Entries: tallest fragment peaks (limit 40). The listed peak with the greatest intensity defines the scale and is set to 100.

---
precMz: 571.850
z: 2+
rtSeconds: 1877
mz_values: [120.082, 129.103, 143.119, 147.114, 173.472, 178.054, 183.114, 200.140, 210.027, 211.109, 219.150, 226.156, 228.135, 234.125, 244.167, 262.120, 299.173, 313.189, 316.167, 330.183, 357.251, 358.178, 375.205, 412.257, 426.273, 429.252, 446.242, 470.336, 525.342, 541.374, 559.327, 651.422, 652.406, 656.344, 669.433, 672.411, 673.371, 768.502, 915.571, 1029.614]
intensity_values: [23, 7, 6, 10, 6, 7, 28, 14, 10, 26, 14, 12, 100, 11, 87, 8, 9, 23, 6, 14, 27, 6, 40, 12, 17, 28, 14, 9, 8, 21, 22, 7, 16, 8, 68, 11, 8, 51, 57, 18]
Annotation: immonium F (120.082) | y1-H2O (129.103) | y1 (147.114) | a2 (200.140) | b2-NH3 (211.109) | y2-H2O (226.156) | b2 (228.135) | int(NF-CO) (234.125) | y2 (244.167) | int(NF) (262.120) | int(VQA) (299.173) | int(QAL) (313.189) | y3 (357.251) | b3-NH3 (358.178) | b3 (375.205) | int(VQAL) (412.257) | int(QALL) (426.273) | int(FVQA) (446.242) | y4 (470.336) | y5 (541.374) | y6-NH3 (652.406) | b6-NH3 (656.344) | y6 (669.433) | b6 (673.371) | y7 (768.502) | y8 (915.571) | y9 (1029.614)
Best candidate: LNFVQALLPK - confident, 99%
Matched intensity: 81%
Observed mass: 1141.685 Da

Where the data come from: The sample originates from Candidatus Kuenenia stuttgartensis. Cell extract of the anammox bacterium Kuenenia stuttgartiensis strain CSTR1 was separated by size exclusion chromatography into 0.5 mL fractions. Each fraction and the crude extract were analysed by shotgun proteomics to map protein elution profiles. The sample: run type: fraction series; strain: CSTR1; material: cell extract; extract: size exclusion fraction F3 (0.5 mL); fraction: F3. Digested with trypsin. MS/MS on Orbitrap Fusion, fragmentation by HCD.